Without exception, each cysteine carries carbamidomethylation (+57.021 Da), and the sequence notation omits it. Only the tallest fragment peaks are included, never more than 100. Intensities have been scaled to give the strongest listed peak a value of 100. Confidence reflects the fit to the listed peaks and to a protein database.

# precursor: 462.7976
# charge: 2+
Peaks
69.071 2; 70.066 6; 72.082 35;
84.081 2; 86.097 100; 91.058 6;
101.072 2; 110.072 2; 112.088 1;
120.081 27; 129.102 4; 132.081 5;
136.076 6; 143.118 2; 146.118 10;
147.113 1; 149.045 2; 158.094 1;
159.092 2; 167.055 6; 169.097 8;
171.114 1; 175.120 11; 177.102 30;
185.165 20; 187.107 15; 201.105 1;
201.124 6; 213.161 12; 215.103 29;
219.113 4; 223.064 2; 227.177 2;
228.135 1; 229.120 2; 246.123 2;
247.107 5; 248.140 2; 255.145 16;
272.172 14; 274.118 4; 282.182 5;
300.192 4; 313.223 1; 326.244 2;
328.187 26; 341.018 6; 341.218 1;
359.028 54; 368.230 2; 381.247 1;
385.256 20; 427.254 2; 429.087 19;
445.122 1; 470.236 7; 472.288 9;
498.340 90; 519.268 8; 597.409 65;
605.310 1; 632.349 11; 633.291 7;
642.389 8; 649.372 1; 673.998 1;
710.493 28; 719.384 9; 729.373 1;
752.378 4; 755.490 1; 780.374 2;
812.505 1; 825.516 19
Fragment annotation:
86.097,L/I immonium
498.340,y4
597.409,y5
72.082,V immonium
215.103,b2
710.493,y6
328.187,b3
185.165,internal IV-CO
385.256,y3
825.516,y7
255.145,y2-NH3
187.107,a2
272.172,y2
213.161,internal IV
175.120,y1
201.124,internal DI-CO
70.066,P immonium
300.192,a3
368.230,y3-NH3
427.254,b4
229.120,internal DI
227.177,internal IL
326.244,internal IVI
112.088,R-NH3 immonium
158.094,y1-NH3
Suggested sequence: VDIVILPR [0.99]
Theoretical neutral mass: 923.5804 Da
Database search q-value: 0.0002
Precursor neutral mass: 923.581 Da
Residues whose order the peaks leave open: none

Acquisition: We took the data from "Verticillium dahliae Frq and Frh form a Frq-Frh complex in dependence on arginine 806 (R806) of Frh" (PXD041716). The sample was obtained from Verticillium dahliae JR2. Recorded for this sample: strain: JR2; material: mycelium; medium: simulated xylem medium; time: 2 days; extract: GFP pull-down eluate. Digestion of the proteins employed trypsin. Mass spectrometer: Q Exactive HF. The peak lists were processed by MaxQuant, which moves fragments of known charge to their 1+ m/z.